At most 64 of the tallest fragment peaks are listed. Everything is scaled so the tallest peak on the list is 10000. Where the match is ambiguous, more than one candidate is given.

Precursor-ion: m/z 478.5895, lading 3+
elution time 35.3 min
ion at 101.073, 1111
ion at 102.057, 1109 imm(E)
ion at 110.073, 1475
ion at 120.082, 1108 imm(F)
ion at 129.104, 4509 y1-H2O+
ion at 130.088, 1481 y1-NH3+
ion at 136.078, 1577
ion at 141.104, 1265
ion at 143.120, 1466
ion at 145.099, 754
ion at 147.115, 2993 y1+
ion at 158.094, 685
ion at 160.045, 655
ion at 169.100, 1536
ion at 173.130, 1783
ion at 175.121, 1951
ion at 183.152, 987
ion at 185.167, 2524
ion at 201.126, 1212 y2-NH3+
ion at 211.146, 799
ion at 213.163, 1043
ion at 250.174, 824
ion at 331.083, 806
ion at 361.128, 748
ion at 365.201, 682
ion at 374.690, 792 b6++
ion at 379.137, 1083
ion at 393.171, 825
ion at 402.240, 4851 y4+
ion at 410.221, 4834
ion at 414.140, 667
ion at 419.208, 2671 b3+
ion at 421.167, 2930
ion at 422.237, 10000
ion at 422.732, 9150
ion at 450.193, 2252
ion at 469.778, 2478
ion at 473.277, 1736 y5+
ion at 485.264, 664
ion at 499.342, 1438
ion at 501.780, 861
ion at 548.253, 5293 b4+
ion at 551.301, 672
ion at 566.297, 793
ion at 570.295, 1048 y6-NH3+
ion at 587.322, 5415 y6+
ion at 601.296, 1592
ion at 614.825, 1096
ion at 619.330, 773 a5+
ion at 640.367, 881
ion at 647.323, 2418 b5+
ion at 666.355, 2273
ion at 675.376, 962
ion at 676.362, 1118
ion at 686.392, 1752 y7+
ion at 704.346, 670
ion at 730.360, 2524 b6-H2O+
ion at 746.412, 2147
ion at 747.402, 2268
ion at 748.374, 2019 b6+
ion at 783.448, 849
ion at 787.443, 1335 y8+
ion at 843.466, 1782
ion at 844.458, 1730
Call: RFN(+0.98)EVTVNAPSAK
Chance of being right: 0.90
Close rivals: none
Matched intensity: 36%
Measured neutral mass: 1432.747 Da
Residues the ladder does not order: R1-N3, P10-A12

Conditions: Experimental condition: material: bacterial cells; medium: meat simulation medium; time: exponential growth phase. Digestion: trypsin. Instrument and fragmentation method: Q Exactive HF-X, HCD.